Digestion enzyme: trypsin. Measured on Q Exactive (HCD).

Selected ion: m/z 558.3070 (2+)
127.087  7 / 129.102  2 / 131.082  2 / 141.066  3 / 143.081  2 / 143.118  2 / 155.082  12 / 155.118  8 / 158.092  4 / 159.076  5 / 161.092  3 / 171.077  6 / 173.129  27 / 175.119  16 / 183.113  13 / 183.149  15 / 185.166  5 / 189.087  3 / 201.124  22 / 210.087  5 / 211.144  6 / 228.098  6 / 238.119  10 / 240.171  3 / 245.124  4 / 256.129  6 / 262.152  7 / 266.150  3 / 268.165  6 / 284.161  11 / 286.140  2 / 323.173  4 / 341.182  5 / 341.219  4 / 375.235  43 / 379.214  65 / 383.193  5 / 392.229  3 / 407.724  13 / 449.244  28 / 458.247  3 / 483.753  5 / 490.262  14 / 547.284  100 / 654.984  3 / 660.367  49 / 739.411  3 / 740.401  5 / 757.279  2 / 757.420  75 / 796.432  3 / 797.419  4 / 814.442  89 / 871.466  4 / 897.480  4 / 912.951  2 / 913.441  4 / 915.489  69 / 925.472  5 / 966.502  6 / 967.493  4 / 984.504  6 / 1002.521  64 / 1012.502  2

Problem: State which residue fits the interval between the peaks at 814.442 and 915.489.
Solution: The separation is 101.047, consistent with threonine (T) at residue mass 101.048.

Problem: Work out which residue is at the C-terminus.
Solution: That is arginine (R).

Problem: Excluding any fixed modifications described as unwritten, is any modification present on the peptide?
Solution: Modifications to report: none.

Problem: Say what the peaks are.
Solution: y1 = 175.119; y2 = 262.152; y3 = 375.235; y4 = 490.262; y5 = 547.284; y6 = 660.367; y7 = 757.420; y7²⁺ = 379.214; y8 = 814.442; y8²⁺ = 407.724; y9 = 915.489; y9²⁺ = 458.247; y10 = 1002.521; b2 = 201.124; y1-NH3 = 158.092; y2-NH3 = 245.124; y7-H2O = 739.411; y7-NH3 = 740.401; y8-H2O = 796.432; y8-NH3 = 797.419; y9-H2O = 897.480; y9-H2O²⁺ = 449.244; y10-H2O = 984.504; b2-H2O = 183.113; b3-H2O = 284.161; b4-H2O = 341.182; a2 = 173.129; int(GP-CO) = 127.087; int(TG-CO) = 131.082; int(TG-H2O) = 141.066; int(GP) = 155.082; int(TG) = 159.076; int(ST-CO) = 161.092; int(ST-H2O) = 171.077; int(PL-CO) = 183.149; int(ST) = 189.087; int(PL) = 211.144; int(TGP-H2O) = 238.119; int(TGP) = 256.129; int(GPL) = 268.165; int(LGD) = 286.140; int(PLGD) = 383.193

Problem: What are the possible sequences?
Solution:
1. ISTGPLGDLSR (99%)